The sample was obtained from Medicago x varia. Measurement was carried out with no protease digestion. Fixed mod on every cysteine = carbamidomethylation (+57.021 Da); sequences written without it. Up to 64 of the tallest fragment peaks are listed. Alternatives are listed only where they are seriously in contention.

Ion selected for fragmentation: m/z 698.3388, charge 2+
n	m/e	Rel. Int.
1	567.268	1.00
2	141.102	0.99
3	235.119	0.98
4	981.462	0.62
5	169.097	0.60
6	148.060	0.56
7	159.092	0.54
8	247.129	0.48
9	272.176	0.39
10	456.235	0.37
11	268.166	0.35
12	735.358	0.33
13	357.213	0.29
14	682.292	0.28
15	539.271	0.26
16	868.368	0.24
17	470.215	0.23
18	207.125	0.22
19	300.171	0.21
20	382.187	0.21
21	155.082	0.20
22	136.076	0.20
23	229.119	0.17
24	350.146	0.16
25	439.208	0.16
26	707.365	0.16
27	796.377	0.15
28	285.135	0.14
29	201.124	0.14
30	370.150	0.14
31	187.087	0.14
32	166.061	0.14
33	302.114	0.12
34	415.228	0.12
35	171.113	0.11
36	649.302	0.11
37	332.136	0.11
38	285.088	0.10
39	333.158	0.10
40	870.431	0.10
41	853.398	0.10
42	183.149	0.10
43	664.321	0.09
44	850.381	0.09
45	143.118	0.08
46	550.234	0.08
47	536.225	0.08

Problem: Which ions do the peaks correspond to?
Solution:
y1 148.060
immonium W 159.092
y2-H2O 229.119
y2 247.129
internal-PAV 268.166
a2 272.176
b2 300.171
internal-FGQ 333.158
internal-DPH 350.146
internal-PHF 382.187
internal-PHFG 439.208
internal-HFGQ 470.215
internal-WDPH 536.225
internal-PHFGQ 567.268
internal-PHFGQP 664.321
b6 796.377
b7 853.398
b8 981.462

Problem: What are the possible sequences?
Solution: IWDPHFGQPAVE
Confidence: 0.99
Competing matches: none

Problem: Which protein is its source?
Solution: Photosystem I P700 chlorophyll a apoprotein A2 (psaB, A0A109RT23, Medicago sativa), residues 91 to 102 (other genes whose proteins hold it: 3).